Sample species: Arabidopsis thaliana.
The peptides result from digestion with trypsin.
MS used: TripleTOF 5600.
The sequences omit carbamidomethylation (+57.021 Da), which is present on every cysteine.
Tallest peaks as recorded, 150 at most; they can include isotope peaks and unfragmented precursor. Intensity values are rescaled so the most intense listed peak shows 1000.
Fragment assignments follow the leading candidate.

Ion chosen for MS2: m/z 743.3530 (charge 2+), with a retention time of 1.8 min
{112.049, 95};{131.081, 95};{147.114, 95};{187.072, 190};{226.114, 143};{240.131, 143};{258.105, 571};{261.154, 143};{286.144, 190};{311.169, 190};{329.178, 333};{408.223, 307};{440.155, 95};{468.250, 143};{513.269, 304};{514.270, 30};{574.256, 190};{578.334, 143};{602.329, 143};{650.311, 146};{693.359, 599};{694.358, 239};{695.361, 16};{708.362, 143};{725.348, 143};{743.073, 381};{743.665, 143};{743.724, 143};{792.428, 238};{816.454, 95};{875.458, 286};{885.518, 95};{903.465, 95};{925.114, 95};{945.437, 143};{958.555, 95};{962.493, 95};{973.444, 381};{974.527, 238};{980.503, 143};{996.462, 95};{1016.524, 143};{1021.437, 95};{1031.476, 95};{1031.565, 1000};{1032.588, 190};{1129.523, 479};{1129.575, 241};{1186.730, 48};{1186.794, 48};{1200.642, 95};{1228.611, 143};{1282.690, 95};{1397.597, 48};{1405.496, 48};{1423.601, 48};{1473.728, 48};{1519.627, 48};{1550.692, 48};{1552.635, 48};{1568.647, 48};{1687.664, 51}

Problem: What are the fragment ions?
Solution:
* 147.114 = y1
* 187.072 = b2
* 258.105 = b3
* 261.154 = y2
* 408.223 = y3
* 513.269 = b6
* 514.270 = b6 isotope
* 578.334 = y5
* 650.311 = y12²⁺
* 693.359 = y6
* 694.358 = y6 isotope
* 695.361 = y6 2nd isotope
* 792.428 = y7
* 875.458 = y8-H3PO4
* 973.444 = y8
* 974.527 = y9-H3PO4
* 980.503 = b11-H3PO4
* 1031.565 = y10-H3PO4
* 1129.523 = y10
* 1228.611 = y11

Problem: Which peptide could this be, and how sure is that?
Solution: ADAVGVT(ph)VDGLFNK
Reliability: very strong, 99%